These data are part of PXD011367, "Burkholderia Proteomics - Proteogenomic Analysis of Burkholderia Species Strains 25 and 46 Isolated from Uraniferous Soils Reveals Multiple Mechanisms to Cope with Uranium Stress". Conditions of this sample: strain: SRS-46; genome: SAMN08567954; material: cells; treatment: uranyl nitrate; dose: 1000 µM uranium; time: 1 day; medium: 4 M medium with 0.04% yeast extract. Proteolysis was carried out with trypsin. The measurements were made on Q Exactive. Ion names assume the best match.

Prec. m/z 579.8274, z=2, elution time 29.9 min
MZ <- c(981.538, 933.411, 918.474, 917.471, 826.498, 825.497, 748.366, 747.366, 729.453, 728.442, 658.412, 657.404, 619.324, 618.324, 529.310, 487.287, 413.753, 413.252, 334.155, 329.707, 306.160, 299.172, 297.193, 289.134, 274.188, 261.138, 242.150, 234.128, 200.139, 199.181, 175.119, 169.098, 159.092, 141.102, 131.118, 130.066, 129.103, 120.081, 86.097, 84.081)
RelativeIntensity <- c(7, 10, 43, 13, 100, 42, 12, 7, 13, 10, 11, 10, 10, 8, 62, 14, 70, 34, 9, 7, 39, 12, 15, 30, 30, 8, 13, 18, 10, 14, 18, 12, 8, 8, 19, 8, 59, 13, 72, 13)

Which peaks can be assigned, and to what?
y1+ +R at 175.119; y2+ +V at 274.188; y5+ +PAS at 529.310; y6+ +K at 657.404; y7+ +A at 728.442; y8+ +P at 825.497; y8++ at 413.252; b2+ +WF at 334.155; a2+ at 306.160; PAK internal at 297.193; Imm-K-NH3 at 84.081; Imm-F at 120.081; Imm-W at 159.092

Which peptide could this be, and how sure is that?
WFPAKPASVR (very high, 99%)
Likely interfering peptide: IQGLEASADVR [z=2] - b2+ at 242.150; b3+ at 299.172; y6+ at 618.324; y7+ at 747.366; y9+ at 917.471